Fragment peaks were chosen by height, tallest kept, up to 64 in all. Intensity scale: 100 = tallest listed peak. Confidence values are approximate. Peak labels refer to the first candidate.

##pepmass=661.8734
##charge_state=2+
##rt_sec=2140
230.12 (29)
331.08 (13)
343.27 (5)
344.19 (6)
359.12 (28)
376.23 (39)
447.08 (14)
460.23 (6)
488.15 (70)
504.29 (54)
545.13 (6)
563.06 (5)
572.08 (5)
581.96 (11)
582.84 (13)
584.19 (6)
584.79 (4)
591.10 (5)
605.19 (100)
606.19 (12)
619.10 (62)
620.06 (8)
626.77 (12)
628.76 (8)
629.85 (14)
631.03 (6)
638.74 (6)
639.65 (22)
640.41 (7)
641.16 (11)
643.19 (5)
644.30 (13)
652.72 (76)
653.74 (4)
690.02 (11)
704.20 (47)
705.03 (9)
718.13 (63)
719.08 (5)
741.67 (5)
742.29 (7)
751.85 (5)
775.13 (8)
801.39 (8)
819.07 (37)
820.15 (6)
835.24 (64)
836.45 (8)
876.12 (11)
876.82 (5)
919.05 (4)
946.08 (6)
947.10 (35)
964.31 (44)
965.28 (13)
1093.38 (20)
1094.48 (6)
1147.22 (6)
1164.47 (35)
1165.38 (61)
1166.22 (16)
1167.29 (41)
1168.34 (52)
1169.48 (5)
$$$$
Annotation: y4 605.19, precursor-H2O^2 652.72, b2 488.15, y6 835.24, b4 718.13, b3 619.10, y3 504.29, y5 704.20, y7 964.31, y1 376.23, b5 819.07, b1 or y1-NH3 359.12, y2 447.08, a1 331.08, y7 13C 965.28, y4 13C 606.19, b6 876.12, y5 13C 705.03, b3 13C 620.06, b5 13C 820.15, a3 591.10, b4 13C 719.08
Match: (+229.16)-EEMVTGAK(+229.16)
Confidence: very strong, 99%
Formula: C51[13C]8H101N11[15N]2O18S
Monoisotopic mass: 1321.7317 Da
Share of listed intensity explained: 59%
Bonds covered: 7 of 7
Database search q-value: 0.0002
Protein match: E3 ubiquitin-protein ligase synoviolin (Syvn1, Q9DBY1)
Location: 296-303

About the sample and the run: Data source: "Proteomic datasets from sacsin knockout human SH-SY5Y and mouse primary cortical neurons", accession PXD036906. Species: Mus musculus. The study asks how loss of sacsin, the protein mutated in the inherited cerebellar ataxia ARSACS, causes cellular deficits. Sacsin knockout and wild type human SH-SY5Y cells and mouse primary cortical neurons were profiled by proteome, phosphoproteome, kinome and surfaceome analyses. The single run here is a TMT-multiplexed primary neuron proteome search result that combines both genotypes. The proteins were cleaved with trypsin. Precursor fragmentation: CID. Low-resolution MS/MS; allow 0.5 m/z on fragment masses.